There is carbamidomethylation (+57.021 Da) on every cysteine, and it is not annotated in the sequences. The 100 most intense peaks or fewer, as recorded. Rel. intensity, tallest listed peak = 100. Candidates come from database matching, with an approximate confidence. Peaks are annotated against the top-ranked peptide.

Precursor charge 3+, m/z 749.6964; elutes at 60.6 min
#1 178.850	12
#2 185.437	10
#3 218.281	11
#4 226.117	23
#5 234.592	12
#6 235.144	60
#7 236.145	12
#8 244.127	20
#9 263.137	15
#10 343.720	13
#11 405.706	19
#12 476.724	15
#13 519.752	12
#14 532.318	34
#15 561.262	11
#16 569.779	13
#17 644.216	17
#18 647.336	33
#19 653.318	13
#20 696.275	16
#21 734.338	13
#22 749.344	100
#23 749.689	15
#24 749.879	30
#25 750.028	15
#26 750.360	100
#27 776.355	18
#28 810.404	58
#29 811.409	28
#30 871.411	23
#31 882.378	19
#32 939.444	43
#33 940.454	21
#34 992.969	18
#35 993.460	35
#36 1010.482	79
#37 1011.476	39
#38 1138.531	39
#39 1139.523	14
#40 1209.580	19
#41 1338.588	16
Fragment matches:
y4 532.318
y5 647.336
y6 810.404
y6²⁺ 405.706
y7 939.444
y8 1010.482
y9 1138.531
y9²⁺ 569.779
y10 1209.580
y14²⁺ 871.411
y16²⁺ 992.969
b2 263.137
b5 653.318
b8²⁺ 519.752
y8-NH3 993.460
y9-NH3²⁺ 561.262
a2 235.144
p³⁺ 749.689
internal DK 244.127
a2 isotope 236.145
p³⁺ isotope 750.028
y6 isotope 811.409
y7 isotope 940.454
y8 isotope 1011.476
Matches:
1. VYDKFQQEAQAEYDQTRK 0.99
Modified residues: none; Chemical formula: C98H147N27O34; Theoretical neutral mass: 2246.0604 Da; Matched intensity: 61%; Backbone bonds with an ion: 10 of 17; Organism: Bacillus atrophaeus; Observed mass: 2246.067 Da; Residues the ladder does not order: V1-Y2, D3-K4, Q6-E8, Q15-K18

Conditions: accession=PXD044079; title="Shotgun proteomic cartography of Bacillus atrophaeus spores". Material from Bacillus atrophaeus ATCC 9372 was analysed. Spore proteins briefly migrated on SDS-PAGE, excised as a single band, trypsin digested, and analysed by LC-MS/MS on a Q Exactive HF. Digested with trypsin. MS/MS acquired on Q Exactive HF.